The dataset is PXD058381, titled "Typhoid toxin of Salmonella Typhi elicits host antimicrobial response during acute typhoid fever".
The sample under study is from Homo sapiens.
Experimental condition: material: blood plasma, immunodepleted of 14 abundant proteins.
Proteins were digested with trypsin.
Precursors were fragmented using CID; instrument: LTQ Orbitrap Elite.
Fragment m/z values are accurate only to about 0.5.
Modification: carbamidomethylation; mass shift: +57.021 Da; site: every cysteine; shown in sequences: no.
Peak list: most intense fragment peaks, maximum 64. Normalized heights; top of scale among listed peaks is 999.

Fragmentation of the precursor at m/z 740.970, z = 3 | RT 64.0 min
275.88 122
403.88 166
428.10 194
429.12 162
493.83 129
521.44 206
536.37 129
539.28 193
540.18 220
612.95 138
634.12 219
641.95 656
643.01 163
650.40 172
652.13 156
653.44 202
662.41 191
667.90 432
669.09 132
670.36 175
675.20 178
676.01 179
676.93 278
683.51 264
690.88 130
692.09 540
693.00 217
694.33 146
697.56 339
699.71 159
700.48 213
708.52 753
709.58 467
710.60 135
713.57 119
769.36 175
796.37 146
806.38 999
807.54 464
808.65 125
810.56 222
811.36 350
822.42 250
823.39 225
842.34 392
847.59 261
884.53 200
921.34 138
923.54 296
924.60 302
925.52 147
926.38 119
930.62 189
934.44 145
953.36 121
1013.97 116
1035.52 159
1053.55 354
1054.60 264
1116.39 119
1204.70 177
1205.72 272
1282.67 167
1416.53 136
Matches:
1. YNDEGGGEQDTEAYDMSALR (prob. 90%)
Mods: none; Matched intensity: 9%; Protein match: Cadherin-22 (CDH22, Q9UJ99); Taxon: Homo sapiens; Precursor neutral mass: 2219.888 Da
Assigned peaks: 692.09: y6; 700.48: y12++; 683.51: b13++; 676.01: b7-NH3; 428.10: y4-H2O or y7++